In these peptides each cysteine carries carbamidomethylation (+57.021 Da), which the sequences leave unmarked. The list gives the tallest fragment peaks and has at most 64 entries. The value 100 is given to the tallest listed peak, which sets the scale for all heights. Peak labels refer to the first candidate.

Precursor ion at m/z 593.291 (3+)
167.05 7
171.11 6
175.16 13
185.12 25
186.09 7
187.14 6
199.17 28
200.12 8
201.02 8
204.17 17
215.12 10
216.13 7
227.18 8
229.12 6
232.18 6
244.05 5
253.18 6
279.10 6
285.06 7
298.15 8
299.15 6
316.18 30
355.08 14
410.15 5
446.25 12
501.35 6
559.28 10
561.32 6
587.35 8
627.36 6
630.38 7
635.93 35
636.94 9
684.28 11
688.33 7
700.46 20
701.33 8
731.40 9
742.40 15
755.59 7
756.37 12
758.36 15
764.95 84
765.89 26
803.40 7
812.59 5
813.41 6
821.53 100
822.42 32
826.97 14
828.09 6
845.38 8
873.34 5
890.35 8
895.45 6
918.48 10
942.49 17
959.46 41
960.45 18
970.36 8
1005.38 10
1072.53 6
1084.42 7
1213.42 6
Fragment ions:
y1: 185.12
y2: 316.18
y4: 559.28
y5: 688.33
y6++: 410.15
y7: 890.35
y8: 1005.38
y10++: 635.93
y11++: 700.46
y12++: 764.95
y13++: 821.53
b8: 959.46
y1-H2O: 167.05
y2-H2O: 298.15
y7-NH3: 873.34
b2-H2O: 232.18
b8-NH3: 942.49
b9-H2O: 1072.53
b8 M+1: 960.45
Proposed peptides:
1. K[Label:13C(6)15N(2)]IEEVR[Label:13C(6)15N(4)]DAMENEMR[Label:13C(6)15N(4)] 99%
Modified residues: a heavy SILAC label on K1, a heavy SILAC label on R6 and a heavy SILAC label on R14 | Chemical formula: C52[13C]18H120N12[15N]10O26S2 | Bonds covered: 11 of 13 | Protein: MICOS complex subunit MIC60 (IMMT, Q16891) | Position in protein: 467-480 | Precursor neutral mass: 1776.851 Da | Residues whose order the peaks leave open: V5-R6, N11-E12

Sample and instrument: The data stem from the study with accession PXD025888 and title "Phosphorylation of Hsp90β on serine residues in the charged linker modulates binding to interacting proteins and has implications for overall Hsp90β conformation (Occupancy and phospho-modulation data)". Species of origin: Homo sapiens. Recorded on Orbitrap Fusion. Fragment tolerance: 0.5 m/z.